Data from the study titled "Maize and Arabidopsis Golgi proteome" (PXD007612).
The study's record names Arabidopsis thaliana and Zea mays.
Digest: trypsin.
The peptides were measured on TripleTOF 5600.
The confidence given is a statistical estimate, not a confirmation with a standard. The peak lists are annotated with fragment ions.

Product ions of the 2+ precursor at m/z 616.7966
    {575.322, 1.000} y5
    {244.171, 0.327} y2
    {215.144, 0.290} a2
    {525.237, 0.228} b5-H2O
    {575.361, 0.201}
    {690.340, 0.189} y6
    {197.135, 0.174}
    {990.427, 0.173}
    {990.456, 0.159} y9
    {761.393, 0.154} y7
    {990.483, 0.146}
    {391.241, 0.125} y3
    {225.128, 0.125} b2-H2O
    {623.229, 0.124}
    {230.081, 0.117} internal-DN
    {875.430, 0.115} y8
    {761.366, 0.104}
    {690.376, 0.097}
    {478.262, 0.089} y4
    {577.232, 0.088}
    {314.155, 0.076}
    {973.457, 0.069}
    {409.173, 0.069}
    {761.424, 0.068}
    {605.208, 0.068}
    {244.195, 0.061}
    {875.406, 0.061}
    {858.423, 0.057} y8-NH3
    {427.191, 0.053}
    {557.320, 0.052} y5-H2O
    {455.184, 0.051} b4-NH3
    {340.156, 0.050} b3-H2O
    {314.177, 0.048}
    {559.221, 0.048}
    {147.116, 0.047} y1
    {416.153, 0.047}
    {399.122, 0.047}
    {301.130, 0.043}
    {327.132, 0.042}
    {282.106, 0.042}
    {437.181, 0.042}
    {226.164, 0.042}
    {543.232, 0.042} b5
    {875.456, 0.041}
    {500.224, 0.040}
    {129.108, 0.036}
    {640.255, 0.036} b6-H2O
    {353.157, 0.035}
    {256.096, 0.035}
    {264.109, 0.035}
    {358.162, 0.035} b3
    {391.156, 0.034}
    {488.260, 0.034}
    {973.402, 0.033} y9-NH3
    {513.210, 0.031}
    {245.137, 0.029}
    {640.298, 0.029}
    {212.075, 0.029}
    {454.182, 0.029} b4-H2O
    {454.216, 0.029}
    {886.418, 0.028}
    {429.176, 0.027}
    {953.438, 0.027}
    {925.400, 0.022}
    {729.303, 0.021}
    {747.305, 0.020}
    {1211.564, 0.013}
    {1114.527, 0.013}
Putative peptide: ELDNADPSFPK
Estimated probability: 0.99
Not ruled out: -
Explained intensity: 56%; Observed mass: 1231.579 Da; Order not fixed by the main ion series: E1-L2